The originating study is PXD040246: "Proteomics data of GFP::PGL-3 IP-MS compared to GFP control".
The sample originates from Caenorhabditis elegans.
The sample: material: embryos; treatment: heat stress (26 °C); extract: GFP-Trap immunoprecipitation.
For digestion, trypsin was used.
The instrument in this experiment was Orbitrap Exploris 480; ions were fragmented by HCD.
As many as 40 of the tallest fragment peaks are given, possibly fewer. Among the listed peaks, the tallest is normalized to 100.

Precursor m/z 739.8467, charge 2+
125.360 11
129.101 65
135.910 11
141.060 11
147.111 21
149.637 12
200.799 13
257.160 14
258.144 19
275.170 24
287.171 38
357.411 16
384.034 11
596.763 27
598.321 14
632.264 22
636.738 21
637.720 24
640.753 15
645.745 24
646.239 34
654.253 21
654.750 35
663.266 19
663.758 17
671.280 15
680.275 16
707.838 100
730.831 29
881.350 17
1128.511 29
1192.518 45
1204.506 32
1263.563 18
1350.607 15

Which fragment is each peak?
129.101,y1-18
147.111,y1
257.160,y2-18
258.144,y2-17
275.170,y2
287.171,b3
596.763,y10^2
598.321,b6
730.831,p-18^2
881.350,y7
1128.511,y10-64
1192.518,y10
1204.506,b11
1263.563,y11
1350.607,y12

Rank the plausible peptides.
KSAPVDEM(ox)SQDQK (confident, 99%)

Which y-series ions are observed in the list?
y1, y2, y7, y10, y11 and y12.

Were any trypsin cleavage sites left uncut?
1 missed: after K1.

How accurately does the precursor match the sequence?
Error in ppm: +4.7 (calculated m/z 739.8432).